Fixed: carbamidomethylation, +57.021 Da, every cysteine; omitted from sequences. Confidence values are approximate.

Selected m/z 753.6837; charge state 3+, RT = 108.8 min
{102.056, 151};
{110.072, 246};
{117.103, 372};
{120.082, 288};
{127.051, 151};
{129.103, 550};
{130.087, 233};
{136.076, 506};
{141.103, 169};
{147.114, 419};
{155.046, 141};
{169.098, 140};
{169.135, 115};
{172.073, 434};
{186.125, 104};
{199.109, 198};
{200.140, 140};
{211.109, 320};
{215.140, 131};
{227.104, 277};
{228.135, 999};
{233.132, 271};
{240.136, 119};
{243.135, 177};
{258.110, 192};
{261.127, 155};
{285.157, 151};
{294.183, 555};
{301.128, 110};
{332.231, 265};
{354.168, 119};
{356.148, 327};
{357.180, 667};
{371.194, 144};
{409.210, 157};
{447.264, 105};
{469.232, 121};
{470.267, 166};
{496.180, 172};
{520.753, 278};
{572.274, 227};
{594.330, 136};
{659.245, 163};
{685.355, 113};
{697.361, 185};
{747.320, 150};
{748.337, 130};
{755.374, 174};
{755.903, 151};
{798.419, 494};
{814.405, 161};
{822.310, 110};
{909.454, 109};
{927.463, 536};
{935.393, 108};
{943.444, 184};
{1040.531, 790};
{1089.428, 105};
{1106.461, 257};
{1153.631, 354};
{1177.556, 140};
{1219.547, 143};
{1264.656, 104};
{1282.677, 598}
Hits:
1. GNLYYHNEDLPEEIYDFK	99%
PTMs: none
Precursor error: +5.5 ppm
Intensity explained: 39%
Cleavages seen: 12 of 17
Source protein: V-type proton ATPase subunit a (VPH1, Q59R99)
Taxon: Candida albicans
Observed mass: 2258.029 Da
Interpreted peaks:
| m/z | ion |
|---|---|
| 102.056 | immonium E |
| 110.072 | immonium H |
| 120.082 | immonium F |
| 129.103 | y1-H2O |
| 130.087 | y1-NH3 |
| 136.076 | immonium Y |
| 147.114 | y1 |
| 155.046 | b2-NH3 |
| 172.073 | b2 |
| 285.157 | b3 |
| 294.183 | y2 |
| 356.148 | internal PEE |
| 409.210 | y3 |
| 469.232 | internal LPEE |
| 496.180 | internal HNED |
| 520.753 | y8++ |
| 572.274 | y4 |
| 685.355 | y5 |
| 747.320 | internal PEEIYD |
| 748.337 | b6 |
| 814.405 | y6 |
| 943.444 | y7 |
| 1089.428 | b9-NH3 |
| 1106.461 | b9 |
| 1219.547 | b10 |

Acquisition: Taxon: Candida albicans. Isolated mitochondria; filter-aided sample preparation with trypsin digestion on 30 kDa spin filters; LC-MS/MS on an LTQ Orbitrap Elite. Sample details: material: isolated mitochondria; extract: FASP trypsin digest. Proteins were cut into peptides with trypsin. Instrument used: LTQ Orbitrap Elite. Fragmentation used: HCD.